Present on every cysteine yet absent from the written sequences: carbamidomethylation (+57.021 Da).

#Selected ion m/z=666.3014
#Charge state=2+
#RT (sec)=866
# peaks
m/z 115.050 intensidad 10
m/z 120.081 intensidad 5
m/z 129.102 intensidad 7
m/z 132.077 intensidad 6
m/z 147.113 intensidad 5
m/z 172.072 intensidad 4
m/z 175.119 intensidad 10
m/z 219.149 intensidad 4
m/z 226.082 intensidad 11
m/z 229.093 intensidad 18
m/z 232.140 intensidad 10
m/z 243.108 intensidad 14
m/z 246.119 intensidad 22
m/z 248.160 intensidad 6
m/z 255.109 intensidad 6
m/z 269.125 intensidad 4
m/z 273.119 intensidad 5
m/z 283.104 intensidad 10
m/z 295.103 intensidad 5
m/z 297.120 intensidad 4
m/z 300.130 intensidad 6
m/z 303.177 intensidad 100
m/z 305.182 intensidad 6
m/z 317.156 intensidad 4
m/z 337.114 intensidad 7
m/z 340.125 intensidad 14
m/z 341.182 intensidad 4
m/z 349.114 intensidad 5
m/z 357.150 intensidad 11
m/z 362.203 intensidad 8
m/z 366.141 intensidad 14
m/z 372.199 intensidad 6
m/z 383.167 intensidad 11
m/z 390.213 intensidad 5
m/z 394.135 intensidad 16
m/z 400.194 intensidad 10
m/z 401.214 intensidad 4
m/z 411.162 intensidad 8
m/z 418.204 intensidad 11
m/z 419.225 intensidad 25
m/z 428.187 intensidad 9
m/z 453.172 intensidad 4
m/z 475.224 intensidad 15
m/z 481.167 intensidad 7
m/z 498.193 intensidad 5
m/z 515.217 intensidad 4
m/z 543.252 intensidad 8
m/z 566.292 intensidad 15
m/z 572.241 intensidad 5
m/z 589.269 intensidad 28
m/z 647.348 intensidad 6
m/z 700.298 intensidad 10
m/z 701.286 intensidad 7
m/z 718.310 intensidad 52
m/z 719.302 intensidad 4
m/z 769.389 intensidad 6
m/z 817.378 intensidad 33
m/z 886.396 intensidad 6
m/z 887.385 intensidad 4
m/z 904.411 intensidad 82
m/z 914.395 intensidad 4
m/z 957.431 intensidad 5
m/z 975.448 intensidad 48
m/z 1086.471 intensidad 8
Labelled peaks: 175.119: y1 +R | 232.140: y2 +G | 303.177: y3 +A | 418.204: y4 +N(deam) | 475.224: y5 +G | 589.269: y6 +N | 718.310: y7 +E | 817.378: y8 +V | 904.411: y9 +S | 975.448: y10 +A | 115.050: b2 +GG | 229.093: b3 +N | 357.150: b4 +Q | 428.187: b5 +A | 515.217: b6 +S | 914.395: b10 | 400.194: y4-H2O | 572.241: y6-NH3 | 700.298: y7-H2O | 701.286: y7-NH3 | 886.396: y9-H2O | 887.385: y9-NH3 | 957.431: y10-H2O | 1086.471: y11-NH3 | 543.252: y11-H2O 2+ | 340.125: b4-NH3 | 411.162: b5-NH3 | 498.193: b6-NH3 | 172.072: internal GN | 243.108: internal NQ | 300.130: internal GNQ
Suggested sequence: GGNQASVENGN(deam)AGR [99%]
PTMs: deamidation on N11
Theoretical neutral mass: 1330.5862 Da

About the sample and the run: The sample originates from Homo sapiens. Enzymatic digestion was performed using trypsin. Fragmentation was carried out by HCD.